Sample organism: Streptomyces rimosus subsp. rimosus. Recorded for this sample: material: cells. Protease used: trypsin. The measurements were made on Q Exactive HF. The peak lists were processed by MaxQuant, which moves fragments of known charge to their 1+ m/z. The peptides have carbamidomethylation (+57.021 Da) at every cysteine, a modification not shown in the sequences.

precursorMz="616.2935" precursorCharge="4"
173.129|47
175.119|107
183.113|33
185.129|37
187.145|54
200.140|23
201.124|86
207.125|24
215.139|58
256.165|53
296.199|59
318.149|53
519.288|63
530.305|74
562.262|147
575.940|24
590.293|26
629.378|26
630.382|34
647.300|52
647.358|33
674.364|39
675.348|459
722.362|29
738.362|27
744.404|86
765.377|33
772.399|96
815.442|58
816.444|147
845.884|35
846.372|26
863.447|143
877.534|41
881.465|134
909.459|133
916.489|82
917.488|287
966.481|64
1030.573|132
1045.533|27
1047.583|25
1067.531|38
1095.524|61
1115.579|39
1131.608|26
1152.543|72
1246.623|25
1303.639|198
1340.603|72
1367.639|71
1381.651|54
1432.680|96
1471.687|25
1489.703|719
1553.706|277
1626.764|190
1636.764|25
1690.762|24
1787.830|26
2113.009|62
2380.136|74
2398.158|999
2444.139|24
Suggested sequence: FREELPHGEGMGPM[Oxidation]RPYGVMR
Confidence: low, 55%
Close rivals: FREELPHGEGMGPMRPYGVM[Oxidation]R - low, 45%
Localization is not certain.
Fragment matches under the best match: 175.12 = y1+, 562.26 = b4+, 590.29 = y10++, 647.30 = y11-NH3++, 675.35 = b5+, 722.36 = y6+, 744.40 = a6+, 772.40 = b6+, 845.88 = y15++, 881.47 = a7+, 909.46 = b7+, 966.48 = b8+, 1067.53 = a9+, 1095.52 = b9+, 1115.58 = y10-CH4SO+, 1152.54 = b10+, 1246.62 = y11-CH4SO+, 1303.64 = y12-CH4SO+, 1340.60 = b12+, 1367.64 = y12+, 1432.68 = y13-CH4SO+, 1489.70 = y14-CH4SO+, 1553.71 = y14+, 1626.76 = y15-CH4SO+, 1690.76 = y15+, 1787.83 = y16+